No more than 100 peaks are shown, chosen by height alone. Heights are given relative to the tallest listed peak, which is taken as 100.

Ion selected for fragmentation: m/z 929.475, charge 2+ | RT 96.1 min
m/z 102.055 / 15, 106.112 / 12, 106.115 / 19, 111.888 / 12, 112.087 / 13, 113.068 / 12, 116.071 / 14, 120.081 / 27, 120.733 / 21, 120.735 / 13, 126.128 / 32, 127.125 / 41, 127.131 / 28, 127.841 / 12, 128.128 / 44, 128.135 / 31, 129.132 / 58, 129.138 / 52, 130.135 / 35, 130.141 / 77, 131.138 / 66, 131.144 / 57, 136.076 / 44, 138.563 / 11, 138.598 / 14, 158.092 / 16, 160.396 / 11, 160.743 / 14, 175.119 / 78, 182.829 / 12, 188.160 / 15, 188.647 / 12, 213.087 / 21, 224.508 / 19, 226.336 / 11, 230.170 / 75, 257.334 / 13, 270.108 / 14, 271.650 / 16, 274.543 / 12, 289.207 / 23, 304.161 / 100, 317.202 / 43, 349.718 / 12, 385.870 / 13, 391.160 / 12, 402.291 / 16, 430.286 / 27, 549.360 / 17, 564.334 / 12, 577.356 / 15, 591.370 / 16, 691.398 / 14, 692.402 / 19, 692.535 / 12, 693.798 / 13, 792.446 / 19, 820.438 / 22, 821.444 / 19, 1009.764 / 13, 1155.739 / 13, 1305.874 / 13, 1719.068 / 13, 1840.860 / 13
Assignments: 175.119: y1, 304.161: y2, 317.202: b1, 430.286: b2, 577.356: b3, 691.398: b4, 820.438: b5, 158.092: y1-NH3, 289.207: a1, 402.291: a2, 549.360: a3, 792.446: a5, 391.160: FNE internal, 102.055: imm. E, 112.087: imm. R-NH3, 120.081: imm. F, 136.076: imm. Y, 230.170: cleaved tag, 126.128: reporter ion, 127.125: reporter ion, 127.131: reporter ion, 128.128: reporter ion, 128.135: reporter ion, 129.132: reporter ion, 129.138: reporter ion, 130.135: reporter ion, 130.141: reporter ion, 131.138: reporter ion, 131.144: reporter ion, 821.444: b5 iso1
Assignment: (tmt)-SLFNEIETLYDER
Confidence: confident
Elemental formula: C80[13C]4H129N18[15N]O28 | Calculated mass: 1856.9359 Da | Share of listed intensity explained: 70% | Cleavages seen: 7 of 12 | Source protein: Paired amphipathic helix protein Sin3a (Sin3A, A0A0B4K765) | Protein positions: 1235-1247 | Organism: Drosophila melanogaster

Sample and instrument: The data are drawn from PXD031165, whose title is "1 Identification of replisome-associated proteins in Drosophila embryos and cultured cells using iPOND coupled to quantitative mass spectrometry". Sample from Drosophila melanogaster. Sample details: material: whole embryos; time: 3-5 h after egg laying (post-MZT); extract: iPOND streptavidin pull-down of EdU-labelled nascent chromatin; multiplexed conditions: EdU pulse and thymidine chase replicates. The protein sample was treated with trypsin for digestion. Ions fragmented via HCD.